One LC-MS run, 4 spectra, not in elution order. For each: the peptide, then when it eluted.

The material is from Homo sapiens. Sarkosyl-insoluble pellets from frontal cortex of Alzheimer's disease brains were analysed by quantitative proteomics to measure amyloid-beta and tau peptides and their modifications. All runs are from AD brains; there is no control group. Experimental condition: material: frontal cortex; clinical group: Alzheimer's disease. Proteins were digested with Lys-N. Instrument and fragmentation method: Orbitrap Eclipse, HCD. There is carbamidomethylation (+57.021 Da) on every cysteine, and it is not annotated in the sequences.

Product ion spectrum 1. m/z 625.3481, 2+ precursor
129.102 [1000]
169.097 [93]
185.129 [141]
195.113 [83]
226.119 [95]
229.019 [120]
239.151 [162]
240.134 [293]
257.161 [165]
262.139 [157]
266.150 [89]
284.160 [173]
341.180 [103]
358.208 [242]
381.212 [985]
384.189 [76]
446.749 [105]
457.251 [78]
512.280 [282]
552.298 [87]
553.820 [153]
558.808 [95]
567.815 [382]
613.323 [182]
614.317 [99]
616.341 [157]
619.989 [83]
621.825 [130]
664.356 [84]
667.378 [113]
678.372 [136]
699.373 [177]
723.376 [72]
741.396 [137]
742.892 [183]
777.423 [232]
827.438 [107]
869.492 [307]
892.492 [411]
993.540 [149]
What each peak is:
* 284.16 = y3 +PAP
* 381.21 = y4 +P
* 667.38 = y7 +ASK
* 892.49 = y9 +PQ
* 446.75 = y9^2
* 993.54 = y10 +T
* 257.16 = b2 +KQ
* 358.21 = b3 +T
* 741.40 = b7
* 869.49 = b8 +K
* 567.82 = b11^2 +PPA
* 169.10 = y2-H2O
* 266.15 = y3-H2O
* 777.42 = y8-H2O
* 552.30 = y11-H2O^2
* 239.15 = b2-H2O
* 240.13 = b2-NH3
* 341.18 = b3-NH3
* 723.38 = b7-H2O
* 558.81 = b11-H2O^2
* 616.34 = precursor-H2O^2
* 195.11 = internal PP
* 226.12 = internal PQ
* 384.19 = internal PQAS
* 512.28 = internal PQASK
Peptide matches:
1. KQTPQASKPPAP (near certain)
Retention time: 21.0 min

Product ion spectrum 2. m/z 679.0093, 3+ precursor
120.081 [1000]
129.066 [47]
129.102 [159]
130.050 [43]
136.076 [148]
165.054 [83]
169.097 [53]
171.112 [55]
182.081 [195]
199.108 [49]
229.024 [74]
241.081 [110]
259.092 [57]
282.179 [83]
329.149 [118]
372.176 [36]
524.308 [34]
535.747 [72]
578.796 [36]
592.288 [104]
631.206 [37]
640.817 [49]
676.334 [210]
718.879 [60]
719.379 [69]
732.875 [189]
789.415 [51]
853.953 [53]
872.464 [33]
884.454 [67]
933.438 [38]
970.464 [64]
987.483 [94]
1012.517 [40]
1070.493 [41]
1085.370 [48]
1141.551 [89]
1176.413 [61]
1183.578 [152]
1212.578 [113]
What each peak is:
* 182.08 = y1 +Y
* 329.15 = y2 +F
* 933.44 = b8
* 1070.49 = b9 +H
* 535.75 = b9^2
* 1183.58 = b10 +L
* 592.29 = b10^2
* 640.82 = b11^2 +P
* 676.33 = b12^2 +A
* 732.88 = b13^2 +L
* 789.42 = b14^2 +L
* 282.18 = b3-NH3
* 199.11 = b4-NH3^2
* 169.10 = internal PA
* 171.11 = internal IG
* 524.31 = internal PALLE
* 120.08 = imm(F)
* 136.08 = imm(Y)
Peptide matches:
1. KIGDQEFDHLPALLEFY (near certain)
Retention time: 105.2 min

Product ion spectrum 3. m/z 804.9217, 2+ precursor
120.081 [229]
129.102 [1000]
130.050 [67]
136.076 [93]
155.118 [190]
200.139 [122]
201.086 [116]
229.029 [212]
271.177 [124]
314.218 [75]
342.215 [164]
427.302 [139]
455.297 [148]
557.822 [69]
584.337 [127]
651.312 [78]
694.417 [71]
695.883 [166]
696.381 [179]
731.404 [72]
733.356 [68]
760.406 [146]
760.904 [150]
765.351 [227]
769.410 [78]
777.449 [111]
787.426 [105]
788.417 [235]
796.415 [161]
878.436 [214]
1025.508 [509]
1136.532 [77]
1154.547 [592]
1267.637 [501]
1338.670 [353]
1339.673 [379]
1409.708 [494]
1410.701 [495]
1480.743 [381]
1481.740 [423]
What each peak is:
* 651.31 = y5
* 765.35 = y6 +N
* 878.44 = y7 +L
* 1025.51 = y8 +F
* 1154.55 = y9 +E
* 1267.64 = y10 +L
* 1338.67 = y11 +A
* 1409.71 = y12 +A
* 1480.74 = y13 +A
* 200.14 = b2 +KA
* 271.18 = b3 +A
* 342.22 = b4 +A
* 455.30 = b5 +L
* 584.34 = b6 +E
* 731.40 = b7 +F
* 557.82 = b10^2 +LNR
* 695.88 = b12^2 +FE
* 760.41 = b13^2 +E
* 201.09 = y2-H2O
* 1136.53 = y9-H2O
* 314.22 = a4
* 427.30 = a5
* 796.42 = precursor-NH3^2
* 120.08 = imm(F)
* 696.38 = b12^2 iso1
* 760.90 = b13^2 iso1
* 1339.67 = y11 iso1
* 1410.70 = y12 iso1
* 1481.74 = y13 iso1
Peptide matches:
1. KAAALEFLNRFEEA (near certain)
Retention time: 81.4 min

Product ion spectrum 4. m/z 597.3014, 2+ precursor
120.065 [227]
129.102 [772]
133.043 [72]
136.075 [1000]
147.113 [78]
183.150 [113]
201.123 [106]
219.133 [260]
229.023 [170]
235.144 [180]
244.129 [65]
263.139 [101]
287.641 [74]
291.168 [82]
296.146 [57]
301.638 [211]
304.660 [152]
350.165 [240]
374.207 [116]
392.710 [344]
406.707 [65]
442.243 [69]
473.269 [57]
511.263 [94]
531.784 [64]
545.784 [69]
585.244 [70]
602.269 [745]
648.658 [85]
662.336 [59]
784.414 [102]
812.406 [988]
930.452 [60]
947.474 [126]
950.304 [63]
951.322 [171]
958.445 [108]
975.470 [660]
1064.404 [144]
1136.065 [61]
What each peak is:
* 120.07 = y1 +T
* 219.13 = y2 +V
* 442.24 = b4
* 602.27 = b5 +C
* 301.64 = b5^2
* 350.17 = b6^2 +P
* 812.41 = b7 +L
* 406.71 = b7^2
* 975.47 = b8 +Y
* 201.12 = y2-H2O
* 585.24 = b5-NH3
* 958.45 = b8-NH3
* 784.41 = a7
* 947.47 = a8
* 235.14 = internal YV-CO
* 263.14 = internal YV
* 374.21 = internal PLY
* 133.04 = imm(C(cam))
* 136.08 = imm(Y)
Peptide matches:
1. KQANCPLYVT (near certain)
Retention time: 41.3 min